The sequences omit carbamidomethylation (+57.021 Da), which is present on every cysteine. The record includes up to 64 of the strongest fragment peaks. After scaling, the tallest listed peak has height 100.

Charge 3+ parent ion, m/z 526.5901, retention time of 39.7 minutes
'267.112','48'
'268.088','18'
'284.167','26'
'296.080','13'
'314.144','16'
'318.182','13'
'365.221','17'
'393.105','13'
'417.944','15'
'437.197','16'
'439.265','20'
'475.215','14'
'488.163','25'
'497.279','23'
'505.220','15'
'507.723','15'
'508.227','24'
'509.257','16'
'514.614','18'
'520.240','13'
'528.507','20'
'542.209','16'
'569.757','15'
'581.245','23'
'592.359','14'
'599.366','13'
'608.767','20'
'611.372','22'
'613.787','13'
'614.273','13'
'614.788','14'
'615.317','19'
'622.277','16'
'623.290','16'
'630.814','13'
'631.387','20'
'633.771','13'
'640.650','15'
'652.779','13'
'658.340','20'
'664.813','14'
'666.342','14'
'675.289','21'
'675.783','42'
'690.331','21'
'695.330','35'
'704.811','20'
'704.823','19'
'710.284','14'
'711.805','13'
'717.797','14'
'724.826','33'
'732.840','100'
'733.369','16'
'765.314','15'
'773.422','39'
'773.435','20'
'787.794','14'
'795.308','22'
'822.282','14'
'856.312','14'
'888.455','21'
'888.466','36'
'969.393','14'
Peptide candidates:
  IGFDQEDYLNVHK - firm, 99%
Elemental formula: C71H104N18O23; Matched intensity: 23%; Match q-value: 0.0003; Protein: Condensation domain-containing protein (NEF87_000645, A0ABY6HLV5); Taxon: Candidatus Lokiarchaeum
Fragment annotation:
'267.112','48' ?
'268.088','18' ?
'284.167','26' y_2
'296.080','13' ?
'314.144','16' ?
'318.182','13' b_3
'365.221','17' ?
'393.105','13' ?
'417.944','15' ?
'437.197','16' ?
'439.265','20' ?
'475.215','14' ?
'488.163','25' int(DQED)
'497.279','23' y_4
'505.220','15' ?
'507.723','15' ?
'508.227','24' ?
'509.257','16' y_8^2
'514.614','18' ?
'520.240','13' ?
'528.507','20' ?
'542.209','16' ?
'569.757','15' ?
'581.245','23' ?
'592.359','14' ?
'599.366','13' ?
'608.767','20' ?
'611.372','22' ?
'613.787','13' ?
'614.273','13' ?
'614.788','14' ?
'615.317','19' ?
'622.277','16' y_10-NH3^2
'623.290','16' ?
'630.814','13' ?
'631.387','20' ?
'633.771','13' ?
'640.650','15' ?
'652.779','13' ?
'658.340','20' ?
'664.813','14' ?
'666.342','14' ?
'675.289','21' ?
'675.783','42' ?
'690.331','21' ?
'695.330','35' y_11-H2O^2
'704.811','20' ?
'704.823','19' ?
'710.284','14' ?
'711.805','13' ?
'717.797','14' ?
'724.826','33' ?
'732.840','100' y_12^2
'733.369','16' ?
'765.314','15' ?
'773.422','39' ?
'773.435','20' y_6
'787.794','14' ?
'795.308','22' ?
'822.282','14' ?
'856.312','14' ?
'888.455','21' y_7
'888.466','36' ?
'969.393','14' ?

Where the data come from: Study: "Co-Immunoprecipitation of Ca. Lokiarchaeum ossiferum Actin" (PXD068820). Sample species: Candidatus Lokiarchaeum ossiferum. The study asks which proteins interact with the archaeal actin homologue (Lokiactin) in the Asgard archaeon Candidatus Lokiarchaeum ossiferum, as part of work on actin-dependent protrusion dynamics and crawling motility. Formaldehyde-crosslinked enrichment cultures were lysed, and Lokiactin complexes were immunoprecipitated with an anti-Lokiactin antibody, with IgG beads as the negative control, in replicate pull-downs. Recorded for this sample: material: formaldehyde-crosslinked cell lysate; treatment: anti-Lokiactin antibody pull-down; extract: immunoprecipitation, on-bead digest. Protease for the digest: trypsin. Measurements were performed with timsTOF HT as the instrument.